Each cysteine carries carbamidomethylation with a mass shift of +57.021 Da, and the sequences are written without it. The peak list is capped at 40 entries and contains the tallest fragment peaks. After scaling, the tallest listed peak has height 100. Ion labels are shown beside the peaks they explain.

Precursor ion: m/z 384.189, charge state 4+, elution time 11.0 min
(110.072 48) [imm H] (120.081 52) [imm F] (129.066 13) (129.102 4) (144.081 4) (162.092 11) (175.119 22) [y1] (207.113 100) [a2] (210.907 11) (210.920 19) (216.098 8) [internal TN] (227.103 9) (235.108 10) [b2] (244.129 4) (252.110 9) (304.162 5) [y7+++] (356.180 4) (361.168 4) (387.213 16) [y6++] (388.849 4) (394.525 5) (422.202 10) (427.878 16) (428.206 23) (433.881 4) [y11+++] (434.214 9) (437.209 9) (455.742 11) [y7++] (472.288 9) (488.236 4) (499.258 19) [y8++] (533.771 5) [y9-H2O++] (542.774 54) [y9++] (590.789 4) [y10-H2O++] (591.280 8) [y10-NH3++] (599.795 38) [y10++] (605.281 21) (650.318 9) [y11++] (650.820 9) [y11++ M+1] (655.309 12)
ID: SFTNSSHFSAHRR, probability 99%
Modifications: none
Calculated mass: 1532.7233 Da
Backbone bonds with an ion: 7 of 12
From protein: Zinc finger protein with KRAB and SCAN domains 2 (ZKSCAN2, Q63HK3)
Position in protein: 867-879
Precursor neutral mass: 1532.727 Da
Residues whose order the peaks leave open: S1-F2, F8-R12

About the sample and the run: The sample was obtained from Homo sapiens. Sample details: strain: U2OS; material: cells; method: Q Exactive HF. The digest was prepared with trypsin. The data were collected using HCD fragmentation.